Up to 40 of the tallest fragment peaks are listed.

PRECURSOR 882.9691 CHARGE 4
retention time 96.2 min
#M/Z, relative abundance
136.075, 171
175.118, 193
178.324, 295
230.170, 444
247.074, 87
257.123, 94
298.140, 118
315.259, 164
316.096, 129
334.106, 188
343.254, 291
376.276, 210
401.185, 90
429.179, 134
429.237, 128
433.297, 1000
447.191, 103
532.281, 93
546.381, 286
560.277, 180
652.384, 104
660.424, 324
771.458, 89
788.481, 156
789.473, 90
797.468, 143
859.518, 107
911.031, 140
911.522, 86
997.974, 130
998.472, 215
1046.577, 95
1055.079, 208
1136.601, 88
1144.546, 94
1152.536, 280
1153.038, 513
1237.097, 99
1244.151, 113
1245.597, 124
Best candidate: MDSLLIAGQINTYC(cam)QNIK(tmt)EFTAQNLGK(tmt) - near certain
Chemical formula: C149[13C]8H256N38[15N]2O47S2 | Mass error: -1.4 ppm | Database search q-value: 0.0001 | Source protein: Eukaryotic translation initiation factor 3 subunit H (EIF3H, O15372) | Species: Homo sapiens | Observed mass: 3527.847 Da | Stretches of unproven order: M1-D2, I6-I10, N11-T12, C14-Q15, N16-I17, K18-T21
Peak assignments: 376.276 (y1), 433.297 (y2), 546.381 (y3), 660.424 (y4), 788.481 (y5), 859.518 (y6), 797.468 (y10++), 911.031 (y12++), 1055.079 (y14++), 1136.601 (y15++), 1244.151 (y17++), 247.074 (b2), 334.106 (b3), 447.191 (b4), 560.277 (b5), 771.458 (y5-NH3), 316.096 (b3-H2O), 429.179 (b4-H2O), 532.281 (a5), 257.123 (AGQ internal), 429.237 (DSLL internal), 136.075 (immonium Y), 230.170 (whole tag)

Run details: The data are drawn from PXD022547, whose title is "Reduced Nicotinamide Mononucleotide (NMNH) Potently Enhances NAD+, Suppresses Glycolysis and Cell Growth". Derived from Homo sapiens. Conditions of this sample: material: cultured cells. Peptides were generated by digestion with trypsin. Instrument: Orbitrap Fusion Lumos, HCD.